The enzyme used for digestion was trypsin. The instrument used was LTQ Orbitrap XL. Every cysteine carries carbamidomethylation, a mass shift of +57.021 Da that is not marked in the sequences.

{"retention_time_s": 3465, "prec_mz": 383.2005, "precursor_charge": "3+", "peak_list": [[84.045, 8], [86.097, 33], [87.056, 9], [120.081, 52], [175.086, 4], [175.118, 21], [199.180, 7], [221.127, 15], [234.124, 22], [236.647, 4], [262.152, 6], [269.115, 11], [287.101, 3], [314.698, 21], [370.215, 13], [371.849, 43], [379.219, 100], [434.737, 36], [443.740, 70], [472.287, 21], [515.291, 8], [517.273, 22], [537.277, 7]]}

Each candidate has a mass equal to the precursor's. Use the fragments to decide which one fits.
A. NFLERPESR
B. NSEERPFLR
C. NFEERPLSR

C, i.e. NFEERPLSR. Per candidate, the matched b and y ions number 4 for A, 2 for B and 8 for C.

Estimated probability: 0.99
Fragment annotation: [(175.12, "y1"), (262.15, "y2"), (472.29, "y4"), (236.65, "y4²⁺"), (314.70, "y5²⁺"), (379.22, "y6²⁺"), (443.74, "y7²⁺"), (517.27, "y8²⁺"), (370.22, "y6-H2O²⁺"), (434.74, "y7-H2O²⁺"), (87.06, "a1"), (234.12, "a2"), (84.05, "immonium E-H2O"), (86.10, "immonium L/I"), (120.08, "immonium F")]